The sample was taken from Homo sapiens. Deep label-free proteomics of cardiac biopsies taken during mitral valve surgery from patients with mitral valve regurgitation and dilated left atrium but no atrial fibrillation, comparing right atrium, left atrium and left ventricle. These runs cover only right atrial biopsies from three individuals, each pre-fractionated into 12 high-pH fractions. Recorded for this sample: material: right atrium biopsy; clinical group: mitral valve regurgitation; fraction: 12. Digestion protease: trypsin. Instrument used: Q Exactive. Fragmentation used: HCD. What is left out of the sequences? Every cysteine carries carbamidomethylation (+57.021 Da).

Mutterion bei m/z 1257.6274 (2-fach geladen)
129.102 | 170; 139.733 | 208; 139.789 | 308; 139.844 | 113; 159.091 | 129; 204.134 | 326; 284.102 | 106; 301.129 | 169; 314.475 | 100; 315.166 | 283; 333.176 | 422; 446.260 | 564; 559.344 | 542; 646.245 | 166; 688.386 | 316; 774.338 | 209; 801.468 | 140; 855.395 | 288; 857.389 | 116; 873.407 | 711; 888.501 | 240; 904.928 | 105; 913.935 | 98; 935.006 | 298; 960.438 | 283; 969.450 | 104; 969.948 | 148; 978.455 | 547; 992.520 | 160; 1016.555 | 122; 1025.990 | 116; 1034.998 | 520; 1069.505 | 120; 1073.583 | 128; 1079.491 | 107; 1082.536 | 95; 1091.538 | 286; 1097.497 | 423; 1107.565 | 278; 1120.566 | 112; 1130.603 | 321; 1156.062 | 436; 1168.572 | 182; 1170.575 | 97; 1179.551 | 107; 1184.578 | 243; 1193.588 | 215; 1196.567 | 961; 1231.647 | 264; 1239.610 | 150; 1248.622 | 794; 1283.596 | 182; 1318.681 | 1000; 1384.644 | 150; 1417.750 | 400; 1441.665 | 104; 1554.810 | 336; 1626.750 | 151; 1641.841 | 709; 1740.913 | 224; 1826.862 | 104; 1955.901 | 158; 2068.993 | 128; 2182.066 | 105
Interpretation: WNTEDKVSHVSTGGGASLELLEGK
Confidence in the match: 99%
Modifications: none | Molecular formula: C108H172N30O39 | Intensity explained: 92% | Cleavages seen: 20 of 23 | Observed mass: 2513.240 Da | Stretches of unproven order: W1-N2, T3-E4, G15-A16
Peak assignments:
129.102	y1-H2O
159.091	imm W
204.134	y2
284.102	b2-NH3
301.129	b2
315.166	y3-H2O
333.176	y3
446.260	y4
559.344	y5
646.245	b5
688.386	y6
774.338	b6
801.468	y7
855.395	b7-H2O
857.389	b17²⁺
873.407	b7
888.501	y8
904.928	b18-H2O²⁺
913.935	b18²⁺
935.006	y19²⁺
960.438	b8
969.450	b19-H2O²⁺
969.948	b19-NH3²⁺
978.455	b19²⁺
992.520	y20²⁺
1016.555	y10
1025.990	b20-H2O²⁺
1034.998	b20²⁺
1069.505	a9
1073.583	y11
1079.491	b9-H2O
1082.536	b21-H2O²⁺
1091.538	b21²⁺
1097.497	b9
1107.565	y22²⁺
1130.603	y12
1156.062	b22²⁺
1168.572	a10
1179.551	b10-NH3
1184.578	b23²⁺
1196.567	b10
1231.647	y13
1248.622	p-H2O²⁺
1283.596	b11
1318.681	y14
1384.644	b12
1417.750	y15
1441.665	b13
1554.810	y16
1626.750	b16
1641.841	y17
1740.913	y18
1826.862	b18
1955.901	b19
2068.993	b20
2182.066	b21